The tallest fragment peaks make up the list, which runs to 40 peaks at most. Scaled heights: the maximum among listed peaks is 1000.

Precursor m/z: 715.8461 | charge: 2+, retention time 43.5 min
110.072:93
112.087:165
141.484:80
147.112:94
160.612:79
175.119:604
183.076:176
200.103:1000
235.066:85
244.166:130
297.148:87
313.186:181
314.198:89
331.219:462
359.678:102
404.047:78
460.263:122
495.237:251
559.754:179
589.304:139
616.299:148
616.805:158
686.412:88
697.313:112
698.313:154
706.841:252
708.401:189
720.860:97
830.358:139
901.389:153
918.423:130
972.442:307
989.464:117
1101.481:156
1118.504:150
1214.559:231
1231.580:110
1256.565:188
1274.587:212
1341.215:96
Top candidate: AQLEAAEEEERR
ID confidence: very high
Modified residues: none
Chemical formula: C57H95N19O24
Precursor error: -1.5 ppm
Explained intensity: 76%
Precursor neutral mass: 1429.678 Da
Stretches of unproven order: A1-Q2, A6-E8
Labelled peaks:
- y1, 175.119
- y2, 331.219
- y3, 460.263
- y4, 589.304
- y7, 918.423
- y8, 989.464
- y8 2+, 495.237
- y9, 1118.504
- y9 2+, 559.754
- y10, 1231.580
- y10 2+, 616.299
- b2, 200.103
- b3, 313.186
- b11, 1256.565
- y2-NH3, 314.198
- y6-NH3, 830.358
- y7-NH3, 901.389
- y8-NH3, 972.442
- y9-NH3, 1101.481
- y10-NH3, 1214.559
- b2-NH3, 183.076
- precursor-H2O 2+, 706.841
- Imm-R-NH3, 112.087
- y10 2+ iso1, 616.805

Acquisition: The sample was sourced from Arabidopsis thaliana. Conditions of this sample: material: seedlings; time: 8 days growth, 6 h biotin labelling; medium: liquid medium; extract: streptavidin-purified biotinylated proteins, on-bead trypsin digest. Cleaved with trypsin. For these measurements the instrument was Q Exactive Plus.